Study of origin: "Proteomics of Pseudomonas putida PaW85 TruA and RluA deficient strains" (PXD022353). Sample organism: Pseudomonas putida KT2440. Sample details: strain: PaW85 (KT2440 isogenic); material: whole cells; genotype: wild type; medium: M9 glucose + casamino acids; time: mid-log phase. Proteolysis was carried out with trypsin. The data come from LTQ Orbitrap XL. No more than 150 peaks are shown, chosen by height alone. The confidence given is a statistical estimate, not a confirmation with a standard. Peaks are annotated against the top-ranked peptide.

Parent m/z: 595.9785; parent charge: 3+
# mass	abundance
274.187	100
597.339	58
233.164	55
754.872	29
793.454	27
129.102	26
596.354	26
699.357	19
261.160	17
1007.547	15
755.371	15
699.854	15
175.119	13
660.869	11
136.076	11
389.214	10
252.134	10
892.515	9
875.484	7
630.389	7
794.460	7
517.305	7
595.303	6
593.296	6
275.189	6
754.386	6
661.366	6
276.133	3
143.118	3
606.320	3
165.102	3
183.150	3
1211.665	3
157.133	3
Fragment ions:
* 175.119 = y1+
* 274.187 = y2+
* 517.305 = y4+
* 630.389 = y5+
* 793.454 = y6+
* 892.515 = y7+
* 1007.547 = y8+
* 606.320 = y10++
* 261.160 = b2+
* 389.214 = b3+
* 699.357 = b12++
* 875.484 = y7-NH3+
* 754.386 = y13-H2O++
* 754.872 = y13-NH3++
* 233.164 = a2+
* 276.133 = internal FQ
* 136.076 = Y immonium
* 275.189 = y2+ isotope
* 699.854 = b12++ isotope
* 755.371 = y13-NH3++ isotope
* 794.460 = y6+ isotope
Best hit: IFQGEGFDVYLKDVR
Estimated probability: 99%
Formula: C83H124N20O24 | Calculated monoisotopic mass: 1784.9097 Da | Precursor mass error: +2.2 ppm | Intensity explained: 70% | Bond coverage: 11 of 14 | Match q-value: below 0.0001 | Organism: Pseudomonas putida | Measured neutral mass: 1784.914 Da | Order not fixed by the main ion series: I1-F2, G4-E5, G6-F7